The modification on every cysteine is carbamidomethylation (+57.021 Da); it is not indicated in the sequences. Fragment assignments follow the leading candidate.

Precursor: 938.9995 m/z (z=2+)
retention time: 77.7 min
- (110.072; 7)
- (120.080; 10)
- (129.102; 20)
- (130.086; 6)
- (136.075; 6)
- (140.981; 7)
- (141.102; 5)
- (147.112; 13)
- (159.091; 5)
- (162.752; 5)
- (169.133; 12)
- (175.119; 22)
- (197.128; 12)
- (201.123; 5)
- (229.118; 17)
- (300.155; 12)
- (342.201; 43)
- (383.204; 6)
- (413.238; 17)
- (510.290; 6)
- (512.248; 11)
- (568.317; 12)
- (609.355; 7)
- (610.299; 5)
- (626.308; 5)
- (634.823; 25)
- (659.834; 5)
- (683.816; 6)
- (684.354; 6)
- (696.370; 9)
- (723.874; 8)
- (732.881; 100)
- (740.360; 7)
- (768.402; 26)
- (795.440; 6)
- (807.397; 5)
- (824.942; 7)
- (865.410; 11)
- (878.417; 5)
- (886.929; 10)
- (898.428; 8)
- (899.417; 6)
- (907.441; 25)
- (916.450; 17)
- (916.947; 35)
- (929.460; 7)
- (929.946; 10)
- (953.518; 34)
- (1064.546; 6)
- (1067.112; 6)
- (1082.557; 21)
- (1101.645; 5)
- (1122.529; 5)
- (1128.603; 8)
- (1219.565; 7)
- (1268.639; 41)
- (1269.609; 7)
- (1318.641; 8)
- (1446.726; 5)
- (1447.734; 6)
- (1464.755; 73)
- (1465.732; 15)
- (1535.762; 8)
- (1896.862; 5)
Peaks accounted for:
147.112 → y1 +K
568.317 → y5
696.370 → y6 +Q
953.518 → y9 +GTV
1268.639 → y11 +WE
634.823 → y11^2
684.354 → y12^2 +V
1464.755 → y13 +P
732.881 → y13^2
768.402 → y14^2 +A
824.942 → y15^2 +I
229.118 → b2 +ID
342.201 → b3 +I
413.238 → b4 +A
510.290 → b5 +P
609.355 → b6 +V
795.440 → b7 +W
1082.557 → b10 +EGT
1446.726 → b13 +VQH
723.874 → b13^2
129.102 → y1-H2O
130.086 → y1-NH3
626.308 → y11-NH3^2
1447.734 → y13-NH3
1064.546 → b10-H2O
807.397 → b15-H2O^2
201.123 → a2
169.133 → int(PV-CO)
197.128 → int(PV)
300.155 → int(DIA)
383.204 → int(PVW)
512.248 → int(PVWE)
110.072 → H immonium
159.091 → W immonium
Match: IDIAPVWEGTVQHNAVK [99%]
Calculated mass: 1875.9843 Da
Matched intensity: 68%
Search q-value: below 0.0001
Neutral mass: 1875.984 Da
Residues the ladder does not order: I1-D2, G9-T10, N14-V16

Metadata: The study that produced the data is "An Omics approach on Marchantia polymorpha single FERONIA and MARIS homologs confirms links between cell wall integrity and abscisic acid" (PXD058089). Sample source (organism): Marchantia polymorpha. Experimental condition: run type: fraction series; material: thallus with rhizoids; pooled conditions: Tak-1, Tak-2, Mpfer-1, Mpmri-1; extract: strong cation exchange fractionation; fraction: SCX fraction 8. Digested with trypsin. Instrument = Q Exactive Plus; fragmentation = HCD.